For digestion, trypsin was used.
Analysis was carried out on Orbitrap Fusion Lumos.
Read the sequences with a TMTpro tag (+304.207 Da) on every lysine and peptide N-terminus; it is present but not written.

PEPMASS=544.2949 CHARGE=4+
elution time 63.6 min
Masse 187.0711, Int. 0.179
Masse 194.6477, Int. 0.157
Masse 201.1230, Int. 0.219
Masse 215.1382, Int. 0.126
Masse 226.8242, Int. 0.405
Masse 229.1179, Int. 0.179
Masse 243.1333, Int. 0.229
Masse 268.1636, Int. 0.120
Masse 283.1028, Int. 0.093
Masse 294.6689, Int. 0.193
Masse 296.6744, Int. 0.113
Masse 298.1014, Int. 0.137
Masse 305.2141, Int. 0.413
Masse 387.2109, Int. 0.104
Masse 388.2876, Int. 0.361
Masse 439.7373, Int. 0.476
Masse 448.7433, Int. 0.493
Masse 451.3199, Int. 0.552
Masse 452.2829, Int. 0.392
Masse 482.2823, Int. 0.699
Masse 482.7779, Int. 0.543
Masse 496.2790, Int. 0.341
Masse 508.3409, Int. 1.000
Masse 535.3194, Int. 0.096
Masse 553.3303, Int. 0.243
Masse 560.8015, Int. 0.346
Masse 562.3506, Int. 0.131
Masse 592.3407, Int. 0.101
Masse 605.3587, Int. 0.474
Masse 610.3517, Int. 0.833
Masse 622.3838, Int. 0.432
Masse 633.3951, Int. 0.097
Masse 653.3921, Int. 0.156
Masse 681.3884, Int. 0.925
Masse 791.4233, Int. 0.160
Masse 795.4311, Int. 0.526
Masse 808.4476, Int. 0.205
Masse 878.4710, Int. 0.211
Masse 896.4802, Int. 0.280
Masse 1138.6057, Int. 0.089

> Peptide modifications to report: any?
No modifications to list.

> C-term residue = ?
K, that is, lysine.

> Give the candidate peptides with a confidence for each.
FTGANTLEVEGENGK
P(correct): 99%

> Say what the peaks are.
internal EG (187.0711), internal EV-CO (201.1230), internal TL (215.1382), internal EV (229.1179), internal LE (243.1333), intact tag (305.2141), y1 (451.3199), b1 (452.2829), y2 (508.3409), b2-H2O (535.3194), b2 (553.3303), b3-H2O (592.3407), y3-NH3 (605.3587), b3 (610.3517), y3 (622.3838), a4 (653.3921), b4 (681.3884), y5-NH3 (791.4233), b5 (795.4311), y5 (808.4476), b6-H2O (878.4710), b6 (896.4802), b8 (1138.6057)

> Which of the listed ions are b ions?
b1, b2, b3, b4, b5, b6 and b8.

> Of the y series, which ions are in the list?
y1, y2, y3 and y5.